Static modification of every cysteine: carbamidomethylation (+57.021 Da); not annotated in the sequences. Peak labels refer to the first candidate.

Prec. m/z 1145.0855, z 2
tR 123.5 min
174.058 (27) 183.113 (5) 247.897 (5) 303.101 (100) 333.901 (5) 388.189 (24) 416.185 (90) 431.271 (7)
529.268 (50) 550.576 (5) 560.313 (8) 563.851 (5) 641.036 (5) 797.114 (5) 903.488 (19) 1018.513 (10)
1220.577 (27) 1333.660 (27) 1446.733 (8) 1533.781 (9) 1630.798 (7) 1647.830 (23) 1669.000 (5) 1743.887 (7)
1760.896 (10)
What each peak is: {"y3+ +QKR": 431.271, "y4+ +E": 560.313, "y7+ +LTE": 903.488, "y8+ +D": 1018.513, "y10+ +SD": 1220.577, "y11+ +I": 1333.660, "y12+ +L": 1446.733, "y13+ +S": 1533.781, "y14+ +N": 1647.830, "y15+ +L": 1760.896, "b1+ +(+42.01)-M": 174.058, "b2+ +E": 303.101, "b3+ +L": 416.185, "b4+ +I": 529.268, "y14-NH3+": 1630.798, "y15-NH3+": 1743.887, "a3+": 388.189}
Best hit: (+42.01)-MELILNSLISDDLTEEQKR, very strong, 99%
Modifications: acetylation on the N-terminus | Monoisotopic mass: 2288.1570 Da | Cleavages seen: 13 of 18 | Species: Saccharomyces cerevisiae | Neutral mass: 2288.156 Da

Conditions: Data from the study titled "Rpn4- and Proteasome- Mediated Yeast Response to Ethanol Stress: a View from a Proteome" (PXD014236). Sample organism: Saccharomyces cerevisiae. Protein digestion was performed with trypsin. Data were collected on Q Exactive HF.